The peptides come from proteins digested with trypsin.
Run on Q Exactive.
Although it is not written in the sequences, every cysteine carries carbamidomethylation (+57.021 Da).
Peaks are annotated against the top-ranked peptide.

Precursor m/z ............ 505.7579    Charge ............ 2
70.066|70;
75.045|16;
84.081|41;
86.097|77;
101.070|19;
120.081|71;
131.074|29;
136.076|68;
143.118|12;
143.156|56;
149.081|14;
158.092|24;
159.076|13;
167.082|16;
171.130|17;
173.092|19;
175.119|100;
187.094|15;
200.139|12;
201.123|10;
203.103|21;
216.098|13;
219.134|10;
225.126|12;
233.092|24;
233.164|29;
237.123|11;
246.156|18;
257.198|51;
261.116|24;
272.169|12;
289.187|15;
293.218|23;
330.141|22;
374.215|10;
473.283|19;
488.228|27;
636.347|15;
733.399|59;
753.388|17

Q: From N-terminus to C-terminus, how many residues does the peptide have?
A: Residue count: 8.

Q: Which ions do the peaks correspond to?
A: y1+ at 175.119, y2+ at 246.156, y3+ at 374.215, y4+ at 473.283, y5+ at 636.347, y6+ at 733.399, y1-NH3+ at 158.092, immonium P at 70.066, immonium Q at 101.070, immonium Y at 136.076

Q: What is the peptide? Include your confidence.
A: YNPYVQAR - firm

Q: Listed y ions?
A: y1, y2, y3, y4, y5 and y6.

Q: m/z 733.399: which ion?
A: mz=733.399; ion=y6+; description=the last 6 residues (PYVQAR), charge 1+